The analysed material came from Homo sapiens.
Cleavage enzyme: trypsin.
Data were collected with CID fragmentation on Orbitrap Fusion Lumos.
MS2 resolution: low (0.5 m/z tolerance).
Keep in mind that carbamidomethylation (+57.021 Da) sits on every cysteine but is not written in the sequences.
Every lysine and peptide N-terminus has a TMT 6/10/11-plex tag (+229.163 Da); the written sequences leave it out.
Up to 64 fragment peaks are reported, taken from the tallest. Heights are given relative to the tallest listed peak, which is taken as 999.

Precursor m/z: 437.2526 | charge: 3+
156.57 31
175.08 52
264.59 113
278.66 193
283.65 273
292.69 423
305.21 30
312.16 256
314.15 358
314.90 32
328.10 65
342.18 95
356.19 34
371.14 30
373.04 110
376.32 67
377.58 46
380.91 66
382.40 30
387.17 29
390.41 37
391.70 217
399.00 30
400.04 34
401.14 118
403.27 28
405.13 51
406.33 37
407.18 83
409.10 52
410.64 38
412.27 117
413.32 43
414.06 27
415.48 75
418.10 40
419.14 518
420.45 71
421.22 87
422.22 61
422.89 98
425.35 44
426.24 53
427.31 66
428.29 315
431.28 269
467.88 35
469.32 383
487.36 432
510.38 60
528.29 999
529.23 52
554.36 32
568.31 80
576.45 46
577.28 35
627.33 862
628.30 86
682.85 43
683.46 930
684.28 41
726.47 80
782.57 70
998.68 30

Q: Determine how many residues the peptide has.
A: Residues: 10.

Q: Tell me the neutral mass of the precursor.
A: Neutral mass = 3 × (m/z − 1.00728) = 1308.736 Da.

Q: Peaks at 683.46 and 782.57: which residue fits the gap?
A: The difference is 99.11, which corresponds to valine (V), residue mass 99.07.

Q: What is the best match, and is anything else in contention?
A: GISPVVSEHR
How sure: 99%
Not ruled out: none in contention

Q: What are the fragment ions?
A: y1 at 175.08 | y2 at 312.16 | y2++ at 156.57 | y4 at 528.29 | y4++ at 264.59 | y5 at 627.33 | y5++ at 314.15 | y6 at 726.47 | y7++ at 412.27 | b3 at 487.36 | b4++ at 292.69 | b5 at 683.46 | b6 at 782.57 | b6++ at 391.70 | b8 at 998.68 | b9++ at 568.31 | b3-H2O at 469.32 | b5++ or y9+++ at 342.18 | p-H2O+++ at 431.28 | y4 M+1 at 529.23 | y5 M+1 at 628.30 | b5 M+1 at 684.28